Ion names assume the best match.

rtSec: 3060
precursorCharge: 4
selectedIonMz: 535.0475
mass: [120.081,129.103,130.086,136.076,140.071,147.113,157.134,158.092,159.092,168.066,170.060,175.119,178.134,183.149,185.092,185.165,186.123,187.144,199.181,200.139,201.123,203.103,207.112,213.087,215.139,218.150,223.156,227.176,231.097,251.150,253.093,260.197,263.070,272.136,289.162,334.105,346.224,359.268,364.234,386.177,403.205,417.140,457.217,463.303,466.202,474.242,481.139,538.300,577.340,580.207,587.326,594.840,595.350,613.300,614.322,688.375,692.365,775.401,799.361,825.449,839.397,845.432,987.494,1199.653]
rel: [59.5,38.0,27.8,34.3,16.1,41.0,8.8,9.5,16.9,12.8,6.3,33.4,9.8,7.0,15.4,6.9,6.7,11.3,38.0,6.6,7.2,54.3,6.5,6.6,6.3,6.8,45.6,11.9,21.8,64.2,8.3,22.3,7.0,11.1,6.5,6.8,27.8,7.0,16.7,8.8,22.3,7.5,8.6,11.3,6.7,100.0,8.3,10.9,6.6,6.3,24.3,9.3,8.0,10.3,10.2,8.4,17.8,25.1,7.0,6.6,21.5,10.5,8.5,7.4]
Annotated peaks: 175.119 [y1 +R], 289.162 [y2 +N], 403.205 [y3 +N], 474.242 [y4 +A], 587.326 [y5 +L], 688.375 [y6 +T], 251.150 [b2 +HL], 364.234 [b3 +L], 463.303 [b4 +V], 538.300 [b9^2+], 594.840 [b10^2+ +L], 158.092 [y1-NH3], 272.136 [y2-NH3], 386.177 [y3-NH3], 457.217 [y4-NH3], 346.224 [b3-H2O], 223.156 [a2], 187.144 [internal-TL-CO], 199.181 [internal-LL-CO], 203.103 [internal-ET-CO], 213.087 [internal-ET-H2O], 215.139 [internal-TL], 227.176 [internal-LL], 231.097 [internal-ET], 120.081 [imm. F]
Call: HLLVPERETLFNTLANNR (99%)
Modifications: none | Formula: C94H153N29O28 | Matched intensity: 56% | Cleavages seen: 11 of 17 | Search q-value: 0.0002 | Residues whose order the peaks leave open: H1-L2, P5-T9, F11-N12

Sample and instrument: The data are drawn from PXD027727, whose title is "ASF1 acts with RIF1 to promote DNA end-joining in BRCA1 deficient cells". The sample was sourced from Homo sapiens. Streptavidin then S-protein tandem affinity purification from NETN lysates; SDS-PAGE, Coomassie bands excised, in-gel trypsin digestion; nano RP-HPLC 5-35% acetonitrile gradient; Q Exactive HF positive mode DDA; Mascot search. Recorded for this sample: strain: HEK293T; material: cells; genotype: overexpression of SFB-tagged ASF1B; treatment: bait: SFB-ASF1B; extract: tandem affinity purification. Digestion enzyme: trypsin. The instrument in this experiment was Q Exactive HF; ions were fragmented by HCD.